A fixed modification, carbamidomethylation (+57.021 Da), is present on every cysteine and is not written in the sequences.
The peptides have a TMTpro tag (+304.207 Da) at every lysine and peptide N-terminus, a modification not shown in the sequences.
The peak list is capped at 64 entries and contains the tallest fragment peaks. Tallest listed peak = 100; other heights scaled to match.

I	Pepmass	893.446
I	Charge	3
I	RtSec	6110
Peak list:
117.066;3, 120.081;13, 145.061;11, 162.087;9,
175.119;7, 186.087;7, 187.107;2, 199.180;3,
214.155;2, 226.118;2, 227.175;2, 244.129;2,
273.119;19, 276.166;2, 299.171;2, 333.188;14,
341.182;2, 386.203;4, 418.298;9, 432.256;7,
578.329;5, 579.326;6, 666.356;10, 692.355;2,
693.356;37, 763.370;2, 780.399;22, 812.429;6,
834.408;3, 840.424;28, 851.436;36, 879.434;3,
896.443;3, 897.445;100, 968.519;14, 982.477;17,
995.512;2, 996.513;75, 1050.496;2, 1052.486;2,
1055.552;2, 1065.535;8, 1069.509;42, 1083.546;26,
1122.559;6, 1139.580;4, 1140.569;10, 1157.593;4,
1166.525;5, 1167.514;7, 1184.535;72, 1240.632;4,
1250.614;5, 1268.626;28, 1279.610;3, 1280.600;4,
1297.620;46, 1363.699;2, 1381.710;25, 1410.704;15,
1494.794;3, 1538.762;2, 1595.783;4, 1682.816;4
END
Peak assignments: 175.119: y1 +R | 276.166: y2 +T | 333.188: y3 +G | 432.256: y4 +V | 579.326: y5 +F | 666.356: y6 +S | 780.399: y7 +N | 851.436: y8 +A | 982.477: y9 +M | 1069.509: y10 +S | 1184.535: y11 +D | 1297.620: y12 +I | 1410.704: y13 +L | 1538.762: y14 +Q | 1595.783: y15 +G | 1682.816: y16 +S | 418.298: b1 +L | 578.329: b2 +C | 693.356: b3 +D | 840.424: b4 +F | 897.445: b5 +G | 996.513: b6 +V | 1083.546: b7 +S | 1140.569: b8 +G | 1268.626: b9 +Q | 1381.710: b10 +L | 1494.794: b11 +I | 763.370: y7-NH3 | 834.408: y8-NH3 | 1052.486: y10-NH3 | 1166.525: y11-H2O | 1167.514: y11-NH3 | 1279.610: y12-H2O | 1280.600: y12-NH3 | 879.434: b5-H2O | 1065.535: b7-H2O | 1122.559: b8-H2O | 1250.614: b9-H2O | 1363.699: b10-H2O | 812.429: a4 | 968.519: a6 | 1055.552: a7 | 1240.632: a9 | 117.066: SG-CO internal | 145.061: SG internal | 186.087: GQ internal | 187.107: VS internal | 199.180: LI-CO internal | 226.118: GVS-H2O internal | 227.175: LI internal | 244.129: GVS internal | 273.119: SGQ internal | 299.171: GQL internal | 386.203: SGQL internal | 120.081: Imm-F
Potential peptides:
- LCDFGVSGQLIDSMANSFVGTR, almost certain, 99%
PTMs: only the fixed ones | Elemental formula: C109[13C]7H185N29[15N]2O37S2 | Calculated mass: 2677.3165 Da | Bond coverage: 21 of 21 | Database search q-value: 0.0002 | Order not fixed by the main ion series: none

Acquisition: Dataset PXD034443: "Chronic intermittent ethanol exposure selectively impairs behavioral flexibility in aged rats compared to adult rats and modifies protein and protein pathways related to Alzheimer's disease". The sample was taken from Rattus norvegicus. Recorded for this sample: material: hippocampus; time: aged (70 weeks old at start); tmt mix: ethanol gavage and water gavage rats; fraction: 14. Digested with trypsin. The data come from Q Exactive HF.